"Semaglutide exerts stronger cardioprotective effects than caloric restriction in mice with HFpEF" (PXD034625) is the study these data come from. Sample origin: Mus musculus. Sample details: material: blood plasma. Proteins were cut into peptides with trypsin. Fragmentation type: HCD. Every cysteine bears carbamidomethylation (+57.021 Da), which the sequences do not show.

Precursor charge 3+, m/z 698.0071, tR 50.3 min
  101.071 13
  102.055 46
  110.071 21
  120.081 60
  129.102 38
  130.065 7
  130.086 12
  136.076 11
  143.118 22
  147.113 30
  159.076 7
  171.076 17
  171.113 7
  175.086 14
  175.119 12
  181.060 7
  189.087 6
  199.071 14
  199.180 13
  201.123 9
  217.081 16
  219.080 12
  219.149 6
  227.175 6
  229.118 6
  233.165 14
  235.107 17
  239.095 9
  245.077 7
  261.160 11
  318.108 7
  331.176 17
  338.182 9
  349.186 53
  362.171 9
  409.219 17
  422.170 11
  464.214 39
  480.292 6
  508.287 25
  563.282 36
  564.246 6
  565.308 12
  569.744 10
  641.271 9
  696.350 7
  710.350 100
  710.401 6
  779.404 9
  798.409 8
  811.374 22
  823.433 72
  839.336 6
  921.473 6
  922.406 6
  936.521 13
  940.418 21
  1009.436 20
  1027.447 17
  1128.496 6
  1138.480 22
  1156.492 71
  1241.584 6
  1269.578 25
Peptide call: AVTHVGMDESEIIFVDW[+15.9949]K [90%]
Molecular formula: C94H142N22O30S
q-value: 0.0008
Neutral mass: 2090.999 Da
Interpreted peaks: immonium E = 102.055 | immonium H = 110.071 | immonium F = 120.081 | y1-H2O = 129.102 | y1-NH3 = 130.086 | a2 = 143.118 | y1 = 147.113 | b2 = 171.113 | int(ES-CO) = 189.087 | int(ES-H2O) = 199.071 | int(II-CO) = 199.180 | int(VT) = 201.123 | int(ES) = 217.081 | int(II) = 227.175 | int(IF-CO) = 233.165 | int(DE) = 245.077 | int(IF) = 261.160 | int(DW[+15.9949]) = 318.108 | y2-H2O = 331.176 | int(VTH) = 338.182 | y2 = 349.186 | int(FVD) = 362.171 | b4 = 409.219 | y3 = 464.214 | a5 = 480.292 | b5 = 508.287 | y4 = 563.282 | int(FVDW[+15.9949]) = 564.246 | b6 = 565.308 | b11-H2O(2+) = 569.744 | b7 = 696.350 | y5 = 710.350 | b8 = 811.374 | y6 = 823.433 | b9-H2O = 922.406 | y7 = 936.521 | b9 = 940.418 | b10-H2O = 1009.436 | b10 = 1027.447 | a11 = 1128.496 | b11-H2O = 1138.480 | b11 = 1156.492 | a12 = 1241.584 | b12 = 1269.578